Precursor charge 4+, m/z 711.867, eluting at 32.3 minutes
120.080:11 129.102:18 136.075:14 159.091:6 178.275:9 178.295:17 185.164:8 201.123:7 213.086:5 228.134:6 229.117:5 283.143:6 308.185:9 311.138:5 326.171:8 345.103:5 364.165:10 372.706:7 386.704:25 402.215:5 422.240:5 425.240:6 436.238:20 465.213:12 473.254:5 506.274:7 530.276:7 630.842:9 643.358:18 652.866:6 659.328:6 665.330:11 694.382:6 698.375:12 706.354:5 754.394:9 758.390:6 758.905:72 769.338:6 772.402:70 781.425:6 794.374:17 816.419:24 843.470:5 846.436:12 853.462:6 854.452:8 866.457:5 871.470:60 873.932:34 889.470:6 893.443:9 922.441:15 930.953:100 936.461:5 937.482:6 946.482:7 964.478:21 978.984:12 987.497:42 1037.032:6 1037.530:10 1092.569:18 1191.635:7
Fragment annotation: 930.953 y17(2+), 758.905 y14(2+), 772.402 b7, 871.470 b8, 987.497 y18(2+), 873.932 y16(2+), 386.704 b7(2+), 816.419 y15(2+), 964.478 y9, 436.238 b8(2+), 1092.569 y10, 129.102 y1-18, 643.358 b6, 794.374 y7, 922.441 y17-17(2+), 465.213 y4, 978.984 y18-17(2+), 665.330 y6, 364.165 y3, 1037.530 y19(2+) isotope, 893.443 y8, 754.394 b7-18, 854.452 b8-17, 326.171 internal PDL, 530.276 b5, 1191.635 y11, 506.274 y14(3+), 201.123 internal SL, 1037.032 y19(2+), 228.134 internal LN, 652.866 y12(2+), 853.462 b8-18, 425.240 internal PDLV, 473.254 b4, 213.086 internal DP, 402.215 b3, 229.117 internal EV, 345.103 internal NDD
Leading candidate: C[+57.0215]KLAGLEVLNDDPDLVKAVESLTC[+57.0215]GK, confident
Mods: carbamidomethylation on C1 and carbamidomethylation on C24; Molecular formula: C121H206N32O42S2; Theoretical neutral mass: 2843.4409 Da; Explained intensity: 78%; Backbone bonds with an ion: 19 of 25; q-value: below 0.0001; Species: Mus musculus; Neutral mass: 2843.439 Da

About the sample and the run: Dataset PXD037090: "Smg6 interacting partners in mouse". The sample analysed here came from Mus musculus. The sample: material: chromatoid body from testis; genotype: Smg6 germ-cell conditional knockout (Ngn3-Cre); extract: DDX4 immunoprecipitation (chromatoid body isolation). Enzymatic digestion was performed using trypsin. MS2 spectra: HCD, acquired on LTQ Orbitrap Elite.